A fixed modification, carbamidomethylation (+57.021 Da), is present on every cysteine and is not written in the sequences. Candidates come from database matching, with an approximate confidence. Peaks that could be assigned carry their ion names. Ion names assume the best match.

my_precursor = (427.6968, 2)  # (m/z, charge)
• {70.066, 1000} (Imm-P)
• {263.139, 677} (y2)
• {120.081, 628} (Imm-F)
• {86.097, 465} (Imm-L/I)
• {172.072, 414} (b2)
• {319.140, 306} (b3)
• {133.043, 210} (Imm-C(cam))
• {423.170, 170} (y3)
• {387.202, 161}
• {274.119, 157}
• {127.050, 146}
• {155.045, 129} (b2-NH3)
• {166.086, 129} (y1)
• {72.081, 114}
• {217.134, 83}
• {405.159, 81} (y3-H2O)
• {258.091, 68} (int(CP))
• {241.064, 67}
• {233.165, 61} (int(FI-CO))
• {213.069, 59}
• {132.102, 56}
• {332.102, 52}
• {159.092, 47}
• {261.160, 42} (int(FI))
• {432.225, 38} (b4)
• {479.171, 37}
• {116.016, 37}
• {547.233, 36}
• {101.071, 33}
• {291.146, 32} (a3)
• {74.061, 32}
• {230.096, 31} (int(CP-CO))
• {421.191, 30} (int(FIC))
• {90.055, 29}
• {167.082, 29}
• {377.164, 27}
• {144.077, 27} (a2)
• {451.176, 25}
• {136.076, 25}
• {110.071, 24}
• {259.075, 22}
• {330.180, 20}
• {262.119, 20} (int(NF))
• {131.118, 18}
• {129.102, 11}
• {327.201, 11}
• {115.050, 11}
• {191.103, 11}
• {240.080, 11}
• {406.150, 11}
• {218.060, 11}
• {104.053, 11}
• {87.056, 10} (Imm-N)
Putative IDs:
  GNFICPF - probable, 95%
Modifications: only the fixed ones | Molecular formula: C40H55N9O10S | Monoisotopic mass: 853.3793 Da

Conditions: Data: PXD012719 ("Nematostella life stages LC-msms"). The sample was prepared from Nematostella vectensis. Protein cleavage by trypsin. The mass spectrometer was Q Exactive. Charge deconvolution was applied to those fragments whose charge was readable.